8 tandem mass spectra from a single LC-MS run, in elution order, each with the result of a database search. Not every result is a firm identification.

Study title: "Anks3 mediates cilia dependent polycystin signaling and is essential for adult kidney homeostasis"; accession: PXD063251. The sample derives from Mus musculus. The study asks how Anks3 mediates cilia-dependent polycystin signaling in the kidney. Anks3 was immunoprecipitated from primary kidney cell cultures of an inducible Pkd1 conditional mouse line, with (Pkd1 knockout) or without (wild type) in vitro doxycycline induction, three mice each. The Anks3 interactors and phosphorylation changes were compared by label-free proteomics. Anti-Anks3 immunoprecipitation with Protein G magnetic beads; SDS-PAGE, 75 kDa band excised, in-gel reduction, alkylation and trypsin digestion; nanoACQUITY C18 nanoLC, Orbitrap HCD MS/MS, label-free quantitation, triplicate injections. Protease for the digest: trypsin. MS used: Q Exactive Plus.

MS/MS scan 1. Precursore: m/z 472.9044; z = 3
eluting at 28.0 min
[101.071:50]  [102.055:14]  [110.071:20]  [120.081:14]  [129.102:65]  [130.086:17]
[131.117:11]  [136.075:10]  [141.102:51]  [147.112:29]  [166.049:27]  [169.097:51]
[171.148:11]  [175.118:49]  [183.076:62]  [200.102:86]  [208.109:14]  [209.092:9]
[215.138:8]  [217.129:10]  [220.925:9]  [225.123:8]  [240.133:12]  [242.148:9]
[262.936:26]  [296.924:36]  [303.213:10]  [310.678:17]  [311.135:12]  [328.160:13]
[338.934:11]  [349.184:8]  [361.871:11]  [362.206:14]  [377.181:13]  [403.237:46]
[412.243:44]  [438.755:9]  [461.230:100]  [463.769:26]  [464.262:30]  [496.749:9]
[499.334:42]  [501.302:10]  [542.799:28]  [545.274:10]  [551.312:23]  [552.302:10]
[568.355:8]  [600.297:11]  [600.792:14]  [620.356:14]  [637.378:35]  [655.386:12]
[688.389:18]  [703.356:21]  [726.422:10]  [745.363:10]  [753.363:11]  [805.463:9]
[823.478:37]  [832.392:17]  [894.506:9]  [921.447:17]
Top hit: AQQPAPASS[Phospho]PVKR - 0.95; else AQQPAPAS[Phospho]SPVKR - 0.05
These differ only in where the modification sits.
PTMs: phosphorylation on S9
Theoretical neutral mass: 1415.6922 Da
Observed mass: 1415.691 Da
Order not shown by the fragments: A1-Q2, P6-A7, S8-S9, P10-V11
Peak identities, taking the likeliest candidate:
[101.071:50][Q immonium]  [102.055:14][?]  [110.071:20][?]  [120.081:14][?]  [129.102:65][?]  [130.086:17][?]
[131.117:11][?]  [136.075:10][?]  [141.102:51][?]  [147.112:29][?]  [166.049:27][?]  [169.097:51][?]
[171.148:11][?]  [175.118:49][y(1)]  [183.076:62][b(2)-NH3]  [200.102:86][b(2)]  [208.109:14][?]  [209.092:9][?]
[215.138:8][?]  [217.129:10][?]  [220.925:9][?]  [225.123:8][?]  [240.133:12][int(APA)]  [242.148:9][?]
[262.936:26][?]  [296.924:36][?]  [303.213:10][y(2)]  [310.678:17][?]  [311.135:12][b(3)-NH3]  [328.160:13][b(3)]
[338.934:11][?]  [349.184:8][?]  [361.871:11][?]  [362.206:14][?]  [377.181:13][y(6)^2]  [403.237:46][?]
[412.243:44][y(8)-H3PO4^2]  [438.755:9][?]  [461.230:100][y(8)^2]  [463.769:26][?]  [464.262:30][?]  [496.749:9][y(9)^2]
[499.334:42][y(4)]  [501.302:10][?]  [542.799:28][?]  [545.274:10][y(10)^2]  [551.312:23][?]  [552.302:10][?]
[568.355:8][y(5)-H3PO4]  [600.297:11][y(11)-H2O^2]  [600.792:14][y(11)-NH3^2]  [620.356:14][?]  [637.378:35][?]  [655.386:12][y(6)-H3PO4]
[688.389:18][?]  [703.356:21][?]  [726.422:10][y(7)-H3PO4]  [745.363:10][?]  [753.363:11][y(6)]  [805.463:9][?]
[823.478:37][y(8)-H3PO4]  [832.392:17][?]  [894.506:9][y(9)-H3PO4]  [921.447:17][y(8)]

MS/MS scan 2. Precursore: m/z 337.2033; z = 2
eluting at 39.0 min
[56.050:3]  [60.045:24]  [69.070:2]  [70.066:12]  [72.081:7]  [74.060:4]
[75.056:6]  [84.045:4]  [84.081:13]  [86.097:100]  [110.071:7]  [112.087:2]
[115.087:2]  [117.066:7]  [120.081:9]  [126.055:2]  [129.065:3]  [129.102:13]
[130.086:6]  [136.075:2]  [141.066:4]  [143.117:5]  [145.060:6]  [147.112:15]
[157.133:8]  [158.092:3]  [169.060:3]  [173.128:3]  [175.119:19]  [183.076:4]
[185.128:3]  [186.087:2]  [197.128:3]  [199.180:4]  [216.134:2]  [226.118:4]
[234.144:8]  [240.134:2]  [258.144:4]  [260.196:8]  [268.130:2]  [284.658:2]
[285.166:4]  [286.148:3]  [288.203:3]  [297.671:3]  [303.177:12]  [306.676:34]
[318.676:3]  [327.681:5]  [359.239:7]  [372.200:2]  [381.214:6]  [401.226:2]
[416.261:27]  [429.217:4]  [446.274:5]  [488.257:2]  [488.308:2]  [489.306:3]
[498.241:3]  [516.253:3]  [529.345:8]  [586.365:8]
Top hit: SGAVALR - 0.30; else SLGALGR - 0.05
The fragments do not clearly separate these candidates.
Observed mass: 672.392 Da
Peak identities, taking the likeliest candidate:
[56.050:3][?]  [60.045:24][a(1)]  [69.070:2][?]  [70.066:12][?]  [72.081:7][V immonium]  [74.060:4][?]
[75.056:6][?]  [84.045:4][?]  [84.081:13][?]  [86.097:100][L/I immonium]  [110.071:7][?]  [112.087:2][R-NH3 immonium]
[115.087:2][?]  [117.066:7][a(2)]  [120.081:9][?]  [126.055:2][?]  [129.065:3][?]  [129.102:13][?]
[130.086:6][?]  [136.075:2][?]  [141.066:4][?]  [143.117:5][?]  [145.060:6][b(2)]  [147.112:15][?]
[157.133:8][?]  [158.092:3][y(1)-NH3]  [169.060:3][?]  [173.128:3][?]  [175.119:19][y(1)]  [183.076:4][?]
[185.128:3][?]  [186.087:2][?]  [197.128:3][?]  [199.180:4][?]  [216.134:2][?]  [226.118:4][?]
[234.144:8][?]  [240.134:2][?]  [258.144:4][?]  [260.196:8][?]  [268.130:2][?]  [284.658:2][?]
[285.166:4][?]  [286.148:3][?]  [288.203:3][y(2)]  [297.671:3][?]  [303.177:12][?]  [306.676:34][?]
[318.676:3][?]  [327.681:5][?]  [359.239:7][y(3)]  [372.200:2][?]  [381.214:6][?]  [401.226:2][?]
[416.261:27][?]  [429.217:4][?]  [446.274:5][?]  [488.257:2][?]  [488.308:2][?]  [489.306:3][?]
[498.241:3][?]  [516.253:3][?]  [529.345:8][y(5)]  [586.365:8][y(6)]

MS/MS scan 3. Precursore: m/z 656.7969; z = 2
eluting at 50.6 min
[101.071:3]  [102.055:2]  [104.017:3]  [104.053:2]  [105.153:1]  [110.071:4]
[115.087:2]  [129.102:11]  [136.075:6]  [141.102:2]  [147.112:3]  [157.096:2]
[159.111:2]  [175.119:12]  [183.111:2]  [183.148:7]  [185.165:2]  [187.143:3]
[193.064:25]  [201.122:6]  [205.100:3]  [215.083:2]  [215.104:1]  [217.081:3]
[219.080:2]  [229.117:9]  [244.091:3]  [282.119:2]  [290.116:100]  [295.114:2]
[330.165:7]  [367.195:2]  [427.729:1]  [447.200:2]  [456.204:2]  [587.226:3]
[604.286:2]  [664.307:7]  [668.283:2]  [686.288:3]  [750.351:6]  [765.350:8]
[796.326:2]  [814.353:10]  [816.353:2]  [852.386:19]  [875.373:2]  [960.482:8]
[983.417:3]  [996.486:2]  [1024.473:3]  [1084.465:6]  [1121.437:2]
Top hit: unidentified
Observed mass: 1311.579 Da

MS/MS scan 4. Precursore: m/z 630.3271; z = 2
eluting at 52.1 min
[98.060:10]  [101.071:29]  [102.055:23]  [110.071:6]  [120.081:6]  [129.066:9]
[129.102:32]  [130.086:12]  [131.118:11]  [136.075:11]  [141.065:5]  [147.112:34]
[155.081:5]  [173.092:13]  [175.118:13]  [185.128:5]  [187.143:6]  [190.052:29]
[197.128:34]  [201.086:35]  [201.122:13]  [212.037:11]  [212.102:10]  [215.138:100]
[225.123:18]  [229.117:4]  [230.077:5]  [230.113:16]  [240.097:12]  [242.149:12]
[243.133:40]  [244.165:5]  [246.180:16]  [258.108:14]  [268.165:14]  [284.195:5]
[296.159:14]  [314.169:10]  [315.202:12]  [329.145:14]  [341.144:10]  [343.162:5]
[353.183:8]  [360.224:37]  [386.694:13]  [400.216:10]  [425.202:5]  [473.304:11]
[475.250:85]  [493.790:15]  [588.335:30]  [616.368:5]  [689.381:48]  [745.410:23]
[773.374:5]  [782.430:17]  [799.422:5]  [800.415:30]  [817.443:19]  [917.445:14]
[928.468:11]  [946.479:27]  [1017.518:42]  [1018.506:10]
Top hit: ELAEQTLN[Deamidated]NVK - 0.90; else ELAEQTLNN[Deamidated]VK - 0.10
These differ only in where the modification sits.
PTMs: deamidation on N8
Theoretical neutral mass: 1258.6405 Da
Observed mass: 1258.640 Da
Order not shown by the fragments: E1-L2
Peak identities, taking the likeliest candidate:
[98.060:10][?]  [101.071:29][Q immonium]  [102.055:23][a(1)]  [110.071:6][?]  [120.081:6][?]  [129.066:9][?]
[129.102:32][y(1)-H2O]  [130.086:12][y(1)-NH3]  [131.118:11][?]  [136.075:11][?]  [141.065:5][?]  [147.112:34][y(1)]
[155.081:5][?]  [173.092:13][int(AE-CO)]  [175.118:13][?]  [185.128:5][int(LA)]  [187.143:6][?]  [190.052:29][?]
[197.128:34][?]  [201.086:35][int(AE)]  [201.122:13][int(LN[Deamidated]-CO)]  [212.037:11][?]  [212.102:10][int(QT-H2O)]  [215.138:100][a(2)]
[225.123:18][b(2)-H2O]  [229.117:4][int(LN[Deamidated])]  [230.077:5][int(N[Deamidated]N)]  [230.113:16][int(QT)]  [240.097:12][int(EQ-H2O)]  [242.149:12][?]
[243.133:40][b(2)]  [244.165:5][?]  [246.180:16][y(2)]  [258.108:14][int(EQ)]  [268.165:14][?]  [284.195:5][?]
[296.159:14][b(3)-H2O]  [314.169:10][b(3)]  [315.202:12][?]  [329.145:14][int(AEQ)]  [341.144:10][?]  [343.162:5][int(LN[Deamidated]N)]
[353.183:8][?]  [360.224:37][y(3)]  [386.694:13][?]  [400.216:10][y(7)-H2O^2]  [425.202:5][b(4)-H2O]  [473.304:11][?]
[475.250:85][y(4)]  [493.790:15][?]  [588.335:30][y(5)]  [616.368:5][?]  [689.381:48][y(6)]  [745.410:23][?]
[773.374:5][?]  [782.430:17][?]  [799.422:5][y(7)-H2O]  [800.415:30][y(7)-NH3]  [817.443:19][y(7)]  [917.445:14][?]
[928.468:11][y(8)-H2O]  [946.479:27][y(8)]  [1017.518:42][y(9)]  [1018.506:10][?]

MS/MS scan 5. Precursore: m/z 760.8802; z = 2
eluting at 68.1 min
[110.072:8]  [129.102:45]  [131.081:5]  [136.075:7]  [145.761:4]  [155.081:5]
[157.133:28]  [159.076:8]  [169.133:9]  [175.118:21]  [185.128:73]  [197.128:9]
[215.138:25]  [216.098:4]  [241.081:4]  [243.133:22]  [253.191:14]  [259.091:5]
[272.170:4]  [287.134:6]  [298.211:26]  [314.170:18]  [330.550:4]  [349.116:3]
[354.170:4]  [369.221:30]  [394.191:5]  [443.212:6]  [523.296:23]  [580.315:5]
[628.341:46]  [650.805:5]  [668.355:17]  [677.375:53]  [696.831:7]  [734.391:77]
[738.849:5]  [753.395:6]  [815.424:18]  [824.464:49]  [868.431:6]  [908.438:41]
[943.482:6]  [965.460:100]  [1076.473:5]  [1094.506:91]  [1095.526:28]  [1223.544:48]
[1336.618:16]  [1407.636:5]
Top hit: LALEEGC[Propionamide]GPGPGPPR - 0.90
PTMs: propionamide on C7
Theoretical neutral mass: 1519.7453 Da
Observed mass: 1519.746 Da
Order not shown by the fragments: L1-A2, P11-G12
Peak identities:
[110.072:8][?]  [129.102:45][?]  [131.081:5][?]  [136.075:7][?]  [145.761:4][?]  [155.081:5][int(GP)]
[157.133:28][a(2)]  [159.076:8][?]  [169.133:9][?]  [175.118:21][y(1)]  [185.128:73][b(2)]  [197.128:9][?]
[215.138:25][int(LE-CO)]  [216.098:4][?]  [241.081:4][int(EE-H2O)]  [243.133:22][int(LE)]  [253.191:14][?]  [259.091:5][int(EE)]
[272.170:4][y(2)]  [287.134:6][?]  [298.211:26][b(3)]  [314.170:18][int(ALE)]  [330.550:4][?]  [349.116:3][?]
[354.170:4][?]  [369.221:30][y(3)]  [394.191:5][?]  [443.212:6][int(ALEE)]  [523.296:23][y(5)]  [580.315:5][y(6)]
[628.341:46][?]  [650.805:5][?]  [668.355:17][?]  [677.375:53][y(7)]  [696.831:7][?]  [734.391:77][y(8)]
[738.849:5][?]  [753.395:6][?]  [815.424:18][?]  [824.464:49][?]  [868.431:6][?]  [908.438:41][y(9)]
[943.482:6][?]  [965.460:100][y(10)]  [1076.473:5][?]  [1094.506:91][y(11)]  [1095.526:28][?]  [1223.544:48][y(12)]
[1336.618:16][y(13)]  [1407.636:5][?]

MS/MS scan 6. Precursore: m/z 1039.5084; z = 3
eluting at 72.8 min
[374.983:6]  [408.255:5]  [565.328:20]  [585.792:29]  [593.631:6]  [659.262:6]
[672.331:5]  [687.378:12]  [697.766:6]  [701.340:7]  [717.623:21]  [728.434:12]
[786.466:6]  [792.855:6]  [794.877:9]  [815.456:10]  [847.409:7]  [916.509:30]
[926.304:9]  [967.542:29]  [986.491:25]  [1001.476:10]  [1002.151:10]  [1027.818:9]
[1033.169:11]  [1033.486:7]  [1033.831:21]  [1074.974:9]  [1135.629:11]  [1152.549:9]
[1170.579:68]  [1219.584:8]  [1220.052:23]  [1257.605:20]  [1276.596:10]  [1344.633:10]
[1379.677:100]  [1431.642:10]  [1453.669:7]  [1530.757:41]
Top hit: LPGPSLISTTPASSSSSNSSSPSPSDTSSHKK as its M+1 isotope - 0.90
PTMs: none
Theoretical neutral mass: 3114.4953 Da
Observed mass: 3115.503 Da (M+1 peak)
Order not shown by the fragments: P2-L6, I7-T10, P11-A12, S13-S19, P22-S23, P24-D26, T27-K32
Peak identities:
[374.983:6][?]  [408.255:5][?]  [565.328:20][b(6)]  [585.792:29][y(11)^2]  [593.631:6][?]  [659.262:6][?]
[672.331:5][?]  [687.378:12][y(6)]  [697.766:6][?]  [701.340:7][?]  [717.623:21][?]  [728.434:12][?]
[786.466:6][?]  [792.855:6][?]  [794.877:9][?]  [815.456:10][?]  [847.409:7][?]  [916.509:30][?]
[926.304:9][?]  [967.542:29][b(10)]  [986.491:25][y(9)]  [1001.476:10][y(31)^3]  [1002.151:10][?]  [1027.818:9][?]
[1033.169:11][precursor-H2O^3]  [1033.486:7][precursor-NH3^3]  [1033.831:21][?]  [1074.974:9][y(22)^2]  [1135.629:11][b(12)]  [1152.549:9][y(11)-H2O]
[1170.579:68][y(11)]  [1219.584:8][?]  [1220.052:23][?]  [1257.605:20][y(12)]  [1276.596:10][?]  [1344.633:10][y(13)]
[1379.677:100][?]  [1431.642:10][?]  [1453.669:7][?]  [1530.757:41][?]

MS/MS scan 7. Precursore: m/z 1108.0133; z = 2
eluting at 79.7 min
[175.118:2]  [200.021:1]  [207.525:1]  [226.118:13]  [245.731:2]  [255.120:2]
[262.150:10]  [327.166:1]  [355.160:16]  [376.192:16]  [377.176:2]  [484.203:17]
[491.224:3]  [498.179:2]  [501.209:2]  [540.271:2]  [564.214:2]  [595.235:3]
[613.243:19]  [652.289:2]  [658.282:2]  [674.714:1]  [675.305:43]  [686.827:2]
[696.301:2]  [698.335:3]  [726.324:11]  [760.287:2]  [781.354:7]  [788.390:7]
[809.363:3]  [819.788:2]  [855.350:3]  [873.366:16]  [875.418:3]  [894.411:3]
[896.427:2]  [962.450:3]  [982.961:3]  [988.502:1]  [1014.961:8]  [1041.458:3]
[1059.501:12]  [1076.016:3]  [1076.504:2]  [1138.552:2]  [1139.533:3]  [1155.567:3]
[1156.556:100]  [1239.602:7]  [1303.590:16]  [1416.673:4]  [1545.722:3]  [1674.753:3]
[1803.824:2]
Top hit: SVPQEEEIM[Oxidation]PPSSLPSN[Deamidated]NSR - 0.55; else SVPQEEEIM[Oxidation]PPSSLPSNN[Deamidated]SR - 0.45
These differ only in where the modification sits.
Observed mass: 2214.012 Da
Peak identities, taking the likeliest candidate:
[175.118:2][y(1)]  [200.021:1][?]  [207.525:1][?]  [226.118:13][int(PQ)]  [245.731:2][?]  [255.120:2][?]
[262.150:10][y(2)]  [327.166:1][?]  [355.160:16][int(PQE)]  [376.192:16][y(3)]  [377.176:2][?]  [484.203:17][int(PQEE)]
[491.224:3][y(4)]  [498.179:2][?]  [501.209:2][?]  [540.271:2][?]  [564.214:2][?]  [595.235:3][?]
[613.243:19][int(PQEEE)]  [652.289:2][?]  [658.282:2][y(6)-NH3]  [674.714:1][?]  [675.305:43][y(6)]  [686.827:2][?]
[696.301:2][?]  [698.335:3][?]  [726.324:11][int(PQEEEI)]  [760.287:2][?]  [781.354:7][?]  [788.390:7][y(7)]
[809.363:3][?]  [819.788:2][?]  [855.350:3][?]  [873.366:16][?]  [875.418:3][y(8)]  [894.411:3][b(8)-H2O]
[896.427:2][?]  [962.450:3][y(9)]  [982.961:3][y(18)-CH4SO^2]  [988.502:1][?]  [1014.961:8][y(18)^2]  [1041.458:3][b(9)-H2O]
[1059.501:12][y(10)]  [1076.016:3][precursor-CH4SO^2]  [1076.504:2][?]  [1138.552:2][y(11)-H2O]  [1139.533:3][y(11)-NH3]  [1155.567:3][?]
[1156.556:100][y(11)]  [1239.602:7][?]  [1303.590:16][y(12)]  [1416.673:4][y(13)]  [1545.722:3][y(14)]  [1674.753:3][y(15)]
[1803.824:2][?]

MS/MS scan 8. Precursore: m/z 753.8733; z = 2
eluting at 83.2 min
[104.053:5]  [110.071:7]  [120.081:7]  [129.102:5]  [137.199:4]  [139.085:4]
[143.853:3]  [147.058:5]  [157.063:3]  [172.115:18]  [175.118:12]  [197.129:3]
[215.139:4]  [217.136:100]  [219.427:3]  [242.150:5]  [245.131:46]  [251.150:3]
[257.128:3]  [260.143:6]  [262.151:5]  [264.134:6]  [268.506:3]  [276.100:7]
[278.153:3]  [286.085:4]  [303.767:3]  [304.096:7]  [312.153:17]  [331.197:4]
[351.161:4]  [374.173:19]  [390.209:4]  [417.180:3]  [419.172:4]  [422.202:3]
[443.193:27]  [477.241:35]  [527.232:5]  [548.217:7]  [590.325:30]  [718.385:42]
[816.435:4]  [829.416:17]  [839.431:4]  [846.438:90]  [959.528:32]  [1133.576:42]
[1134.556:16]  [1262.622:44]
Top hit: MIEC[Propionamide]IQQLSQSR - 0.90
PTMs: propionamide on C4
Theoretical neutral mass: 1505.7330 Da
Observed mass: 1505.732 Da
Order not shown by the fragments: M1-I2
Peak identities:
[104.053:5][M immonium]  [110.071:7][?]  [120.081:7][?]  [129.102:5][?]  [137.199:4][?]  [139.085:4][?]
[143.853:3][?]  [147.058:5][?]  [157.063:3][?]  [172.115:18][?]  [175.118:12][y(1)]  [197.129:3][?]
[215.139:4][?]  [217.136:100][a(2)]  [219.427:3][?]  [242.150:5][int(IQ)]  [245.131:46][b(2)]  [251.150:3][?]
[257.128:3][?]  [260.143:6][?]  [262.151:5][y(2)]  [264.134:6][?]  [268.506:3][?]  [276.100:7][int(EC[Propionamide]-CO)]
[278.153:3][?]  [286.085:4][int(EC[Propionamide]-H2O)]  [303.767:3][?]  [304.096:7][int(EC[Propionamide])]  [312.153:17][?]  [331.197:4][?]
[351.161:4][?]  [374.173:19][b(3)]  [390.209:4][y(3)]  [417.180:3][int(IEC[Propionamide])]  [419.172:4][?]  [422.202:3][?]
[443.193:27][?]  [477.241:35][y(4)]  [527.232:5][?]  [548.217:7][b(4)]  [590.325:30][y(5)]  [718.385:42][y(6)]
[816.435:4][?]  [829.416:17][y(7)-NH3]  [839.431:4][?]  [846.438:90][y(7)]  [959.528:32][y(8)]  [1133.576:42][y(9)]
[1134.556:16][?]  [1262.622:44][y(10)]